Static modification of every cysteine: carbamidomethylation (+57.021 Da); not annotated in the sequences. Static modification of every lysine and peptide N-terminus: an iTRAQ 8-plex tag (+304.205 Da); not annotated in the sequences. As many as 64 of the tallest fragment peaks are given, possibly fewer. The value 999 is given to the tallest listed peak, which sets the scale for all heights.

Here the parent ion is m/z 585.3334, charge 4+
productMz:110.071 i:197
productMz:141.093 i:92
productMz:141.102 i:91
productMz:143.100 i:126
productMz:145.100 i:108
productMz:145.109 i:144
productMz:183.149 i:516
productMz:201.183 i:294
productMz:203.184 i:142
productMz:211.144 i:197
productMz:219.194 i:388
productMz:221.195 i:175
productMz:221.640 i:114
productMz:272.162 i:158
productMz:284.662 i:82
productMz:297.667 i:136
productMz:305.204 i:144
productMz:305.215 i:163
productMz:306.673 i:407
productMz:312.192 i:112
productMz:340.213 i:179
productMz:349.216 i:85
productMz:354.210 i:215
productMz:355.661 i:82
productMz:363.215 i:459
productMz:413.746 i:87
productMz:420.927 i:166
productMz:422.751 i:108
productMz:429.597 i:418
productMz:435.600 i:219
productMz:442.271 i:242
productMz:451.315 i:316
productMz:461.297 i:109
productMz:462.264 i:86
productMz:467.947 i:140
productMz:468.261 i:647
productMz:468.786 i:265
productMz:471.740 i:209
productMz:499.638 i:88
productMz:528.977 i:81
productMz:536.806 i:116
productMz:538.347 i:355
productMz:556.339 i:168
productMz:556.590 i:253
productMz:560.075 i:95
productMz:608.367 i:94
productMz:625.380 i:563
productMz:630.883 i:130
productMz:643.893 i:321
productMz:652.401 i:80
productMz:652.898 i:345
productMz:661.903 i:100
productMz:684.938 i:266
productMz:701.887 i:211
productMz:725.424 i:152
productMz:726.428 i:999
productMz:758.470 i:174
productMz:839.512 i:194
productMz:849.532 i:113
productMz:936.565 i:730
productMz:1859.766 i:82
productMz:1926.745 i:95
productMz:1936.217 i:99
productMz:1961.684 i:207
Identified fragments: 726.428 -> y4, 936.565 -> y6, 468.261 -> b6^3, 625.380 -> y3, 183.149 -> internal PI-CO, 363.215 -> b4-H3PO4^2, 306.673 -> b3-H3PO4^2, 538.347 -> y2, 652.898 -> b6-H3PO4^2, 451.315 -> y1, 684.938 -> y7^2, 468.786 -> y6^2, 442.271 -> b1, 701.887 -> b6^2, 211.144 -> internal PI, 110.071 -> imm(H), 839.512 -> y5, 758.470 -> y8^2, 305.215 -> intact tag, 272.162 -> b2^2, 725.424 -> b4-H3PO4, 221.640 -> b1^2, 312.192 -> internal PIT, 355.661 -> b3^2
ID: HTS(ph)LFKPITSSK
Estimated confidence: 0.95
Formula: C82[13C]21H173N25[15N]3O30P | Precursor error: -7.7 ppm | Bonds covered: 11 of 11 | Measured neutral mass: 2337.304 Da

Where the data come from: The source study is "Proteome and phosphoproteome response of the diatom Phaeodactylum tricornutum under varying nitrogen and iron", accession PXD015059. Origin (species): Phaeodactylum tricornutum. Recorded for this sample: material: cells; fraction: fraction 2. Spectra from LTQ Orbitrap Velos.